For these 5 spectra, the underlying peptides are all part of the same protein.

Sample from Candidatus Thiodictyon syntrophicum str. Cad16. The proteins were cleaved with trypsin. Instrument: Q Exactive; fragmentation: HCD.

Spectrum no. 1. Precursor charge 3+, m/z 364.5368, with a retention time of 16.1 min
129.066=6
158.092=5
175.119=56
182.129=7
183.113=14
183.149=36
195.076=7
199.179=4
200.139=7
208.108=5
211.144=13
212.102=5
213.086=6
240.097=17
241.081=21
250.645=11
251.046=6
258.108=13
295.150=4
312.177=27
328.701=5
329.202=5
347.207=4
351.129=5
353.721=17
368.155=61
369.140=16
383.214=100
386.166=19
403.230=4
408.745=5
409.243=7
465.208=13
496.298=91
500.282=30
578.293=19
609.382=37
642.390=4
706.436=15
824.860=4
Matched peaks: 158.092: y1-NH3; 175.119: y1; 183.149: int. PL-CO; 211.144: int. PL; 240.097: b2-H2O; 241.081: b2-NH3; 258.108: b2; 295.150: y2-NH3; 312.177: y2; 353.721: y6++; 368.155: b3-H2O; 369.140: b3-NH3; 383.214: y3; 386.166: b3; 465.208: b4-H2O; 496.298: y4; 578.293: b5-H2O; 609.382: y5; 706.436: y6
Matches:
1. QEQPLLAHR (prob. 0.99)

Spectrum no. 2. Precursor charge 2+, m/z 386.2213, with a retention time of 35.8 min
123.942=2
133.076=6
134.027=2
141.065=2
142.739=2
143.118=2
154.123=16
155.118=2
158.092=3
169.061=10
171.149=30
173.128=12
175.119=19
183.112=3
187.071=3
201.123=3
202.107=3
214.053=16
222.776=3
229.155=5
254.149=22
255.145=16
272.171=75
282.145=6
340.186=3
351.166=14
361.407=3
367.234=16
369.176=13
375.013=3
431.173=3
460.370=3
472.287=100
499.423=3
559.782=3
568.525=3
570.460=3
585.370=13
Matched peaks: 158.092: y1-NH3; 169.061: b2-H2O; 173.128: int. IS-CO; 175.119: y1; 183.112: int. IS-H2O; 187.071: b2; 201.123: int. IS; 255.145: y2-NH3; 272.171: y2; 282.145: b3-H2O; 369.176: b4-H2O; 472.287: y4; 585.370: y5
Matches:
1. EGISIPR (prob. 0.95)

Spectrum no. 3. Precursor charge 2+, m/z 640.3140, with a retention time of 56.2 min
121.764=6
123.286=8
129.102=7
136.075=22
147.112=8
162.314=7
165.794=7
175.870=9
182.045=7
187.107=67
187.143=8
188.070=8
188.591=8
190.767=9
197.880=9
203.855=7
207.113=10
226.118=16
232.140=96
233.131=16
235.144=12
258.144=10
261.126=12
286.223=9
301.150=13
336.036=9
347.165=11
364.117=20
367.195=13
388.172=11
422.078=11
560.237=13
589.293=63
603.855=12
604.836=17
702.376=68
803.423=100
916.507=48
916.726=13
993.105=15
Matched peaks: 232.140: y2; 233.131: int. M[Oxidation]L-CO; 261.126: int. M[Oxidation]L; 347.165: y3; 364.117: b3; 560.237: b5-H2O; 589.293: y5; 702.376: y6; 803.423: y7; 916.507: y8
Matches:
1. TDM[Oxidation]LTIEIDGR (prob. 0.99)

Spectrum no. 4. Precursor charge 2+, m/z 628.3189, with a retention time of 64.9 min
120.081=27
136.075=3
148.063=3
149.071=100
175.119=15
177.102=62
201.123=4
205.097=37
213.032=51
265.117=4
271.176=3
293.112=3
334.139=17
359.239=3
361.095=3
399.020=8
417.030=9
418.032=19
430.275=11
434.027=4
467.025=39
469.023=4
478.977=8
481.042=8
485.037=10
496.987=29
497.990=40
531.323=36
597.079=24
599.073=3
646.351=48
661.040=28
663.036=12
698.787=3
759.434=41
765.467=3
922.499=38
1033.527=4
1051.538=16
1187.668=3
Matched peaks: 120.081: imm F; 136.075: imm Y; 175.119: y1; 177.102: a2; 205.097: b2; 265.117: int. EY-CO; 271.176: y2-NH3; 293.112: int. EY; 334.139: b3; 359.239: y3; 430.275: y4; 531.323: y5; 646.351: y6; 759.434: y7; 922.499: y8; 1033.527: y9-H2O; 1051.538: y9
Matches:
1. GFEYLDTAAIR (prob. 0.99)

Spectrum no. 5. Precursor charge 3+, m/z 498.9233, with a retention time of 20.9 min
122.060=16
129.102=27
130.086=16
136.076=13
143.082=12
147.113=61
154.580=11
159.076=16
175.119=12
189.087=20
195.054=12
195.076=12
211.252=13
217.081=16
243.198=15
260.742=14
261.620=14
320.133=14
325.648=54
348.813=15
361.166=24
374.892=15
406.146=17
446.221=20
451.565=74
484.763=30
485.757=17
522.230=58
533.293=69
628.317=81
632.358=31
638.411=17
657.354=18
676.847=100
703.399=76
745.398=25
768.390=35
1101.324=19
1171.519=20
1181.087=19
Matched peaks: 129.102: y1-H2O; 130.086: y1-NH3; 143.082: b2; 147.113: y1; 159.076: int. SA; 451.565: y13+++; 484.763: y9++; 522.230: int. PSAEH; 533.293: y5; 628.317: y12++; 632.358: y6; 676.847: y13++; 703.399: y7
Matches:
1. AAPSAEHQAVADSLK (prob. 0.99)

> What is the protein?
NADH-quinone oxidoreductase (THSYN_24445, A0A2K8UDW8).

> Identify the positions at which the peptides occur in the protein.
TDMLTIEIDGR (2-12), EGISIPR (29-35), QEQPLLAHR (386-394), AAPSAEHQAVADSLK (455-469), GFEYLDTAAIR (651-661).

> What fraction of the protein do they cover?
7%, that is 53 of 791 residues.